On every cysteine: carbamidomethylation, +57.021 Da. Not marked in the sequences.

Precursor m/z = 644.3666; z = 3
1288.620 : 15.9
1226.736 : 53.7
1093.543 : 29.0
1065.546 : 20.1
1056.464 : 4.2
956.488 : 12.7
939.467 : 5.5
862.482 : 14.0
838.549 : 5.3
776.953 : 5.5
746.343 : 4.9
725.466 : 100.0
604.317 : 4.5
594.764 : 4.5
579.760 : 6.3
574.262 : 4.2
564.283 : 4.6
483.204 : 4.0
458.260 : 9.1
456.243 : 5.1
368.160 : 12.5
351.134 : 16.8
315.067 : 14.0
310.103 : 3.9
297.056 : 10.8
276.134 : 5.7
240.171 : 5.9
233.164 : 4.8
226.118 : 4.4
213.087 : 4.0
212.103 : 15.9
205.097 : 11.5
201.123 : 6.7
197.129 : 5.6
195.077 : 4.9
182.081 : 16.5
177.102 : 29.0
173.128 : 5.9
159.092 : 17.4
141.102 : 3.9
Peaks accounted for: 226.118 -> internal-GPA; 574.262 -> b7-H2O; 725.466 -> y6; 838.549 -> y7; 956.488 -> b11; 1065.546 -> a12; 1093.543 -> b12; 1226.736 -> y11
Call: PGPAGPDLPPGHIPIQVIR (toss-up)

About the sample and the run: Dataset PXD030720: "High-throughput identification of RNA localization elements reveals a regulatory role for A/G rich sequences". The sample is from Mus musculus. Desthiobiotinylated in vitro transcribed RNA probes on streptavidin beads incubated with differentiated CAD or N2a cell lysate; eluates TCA-precipitated, microwave-assisted trypsin digestion; nanoAcquity UPLC with Q Exactive, HCD; MaxQuant label-free. Sample details: material: RNA pull-down eluate from differentiated neuronal cell lysate; extract: desthiobiotinylated RNA affinity purification. The peptides come from proteins digested with trypsin. Instrument: Q Exactive HF. Fragments with a clear isotope pattern were recalculated as singly charged ions.